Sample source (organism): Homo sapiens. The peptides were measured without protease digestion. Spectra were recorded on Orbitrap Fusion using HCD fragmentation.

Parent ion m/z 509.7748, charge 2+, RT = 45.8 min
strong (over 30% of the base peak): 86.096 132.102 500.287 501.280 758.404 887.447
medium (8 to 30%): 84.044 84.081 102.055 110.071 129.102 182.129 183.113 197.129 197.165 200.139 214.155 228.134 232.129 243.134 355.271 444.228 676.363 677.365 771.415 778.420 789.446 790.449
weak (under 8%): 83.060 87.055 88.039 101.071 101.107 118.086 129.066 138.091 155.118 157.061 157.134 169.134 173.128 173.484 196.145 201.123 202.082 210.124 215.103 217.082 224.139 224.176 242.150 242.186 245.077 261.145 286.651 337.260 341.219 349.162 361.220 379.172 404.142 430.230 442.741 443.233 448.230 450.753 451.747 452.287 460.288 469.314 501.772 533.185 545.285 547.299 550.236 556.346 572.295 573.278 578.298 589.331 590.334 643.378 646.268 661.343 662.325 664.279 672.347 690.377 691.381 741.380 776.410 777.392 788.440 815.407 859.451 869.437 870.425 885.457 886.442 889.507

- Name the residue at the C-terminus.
  Leucine or isoleucine [L/I].

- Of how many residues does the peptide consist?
  9 residues long.

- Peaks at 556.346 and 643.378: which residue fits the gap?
  The peaks are 87.032 apart, matching serine (S) with residue mass 87.032.

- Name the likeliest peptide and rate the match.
  1. KLINSSDEL	0.99

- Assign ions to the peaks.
  Imm-E-H2O at 84.044, Imm-K-NH3 at 84.081, Imm-L/I at 86.096, Imm-N at 87.055, Imm-D at 88.039, a1 at 101.107, Imm-E at 102.055, y1 at 132.102, b2-H2O at 224.176, b2 at 242.186, y2-H2O at 243.134, y2 at 261.145, b3-H2O at 337.260, b3 at 355.271, internal-NSSD at 404.142, b8²⁺ at 444.228, b4-NH3 at 452.287, b4 at 469.314, y5 at 550.236, b5 at 556.346, b6 at 643.378, y6-H2O at 646.268, y6 at 664.279, b7-NH3 at 741.380, b7 at 758.404, a8 at 859.451, b8-H2O at 869.437, b8-NH3 at 870.425, b8 at 887.447
Looks chimeric with: QVLSEVSRV (2+, m/z 508.79): y1 at 118.086, b2 at 228.134, b3 at 341.219, y3 at 361.220, y4 at 460.288, y5 at 589.331, y6 at 676.363, y7 at 789.446